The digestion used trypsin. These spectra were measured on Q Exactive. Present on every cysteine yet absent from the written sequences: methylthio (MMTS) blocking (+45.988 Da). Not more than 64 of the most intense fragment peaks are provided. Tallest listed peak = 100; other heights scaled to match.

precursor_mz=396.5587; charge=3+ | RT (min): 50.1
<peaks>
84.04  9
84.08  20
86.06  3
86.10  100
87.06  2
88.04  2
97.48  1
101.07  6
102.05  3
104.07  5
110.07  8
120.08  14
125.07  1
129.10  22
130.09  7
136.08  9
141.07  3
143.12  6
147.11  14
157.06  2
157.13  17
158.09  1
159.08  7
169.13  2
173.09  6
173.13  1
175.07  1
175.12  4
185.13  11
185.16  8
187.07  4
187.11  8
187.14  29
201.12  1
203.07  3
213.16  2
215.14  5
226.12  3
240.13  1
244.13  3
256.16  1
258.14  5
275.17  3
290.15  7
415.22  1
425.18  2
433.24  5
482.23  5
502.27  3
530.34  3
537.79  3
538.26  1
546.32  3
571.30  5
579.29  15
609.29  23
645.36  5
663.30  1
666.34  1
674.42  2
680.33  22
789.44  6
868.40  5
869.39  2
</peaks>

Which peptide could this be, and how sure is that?
LADVDKIGTQK (99%)

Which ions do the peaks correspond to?
147.11 (y1), 275.17 (y2), 433.24 (y4), 546.32 (y5), 674.42 (y6), 789.44 (y7), 502.27 (y9^2+), 537.79 (y10^2+), 185.13 (b2), 129.10 (y1-H2O), 130.09 (y1-NH3), 258.14 (y2-NH3), 415.22 (y4-H2O), 157.13 (a2), 84.04 (imm Q-NH3), 84.08 (imm K-NH3), 86.10 (imm L/I), 88.04 (imm D), 101.07 (imm Q)

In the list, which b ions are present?
b2.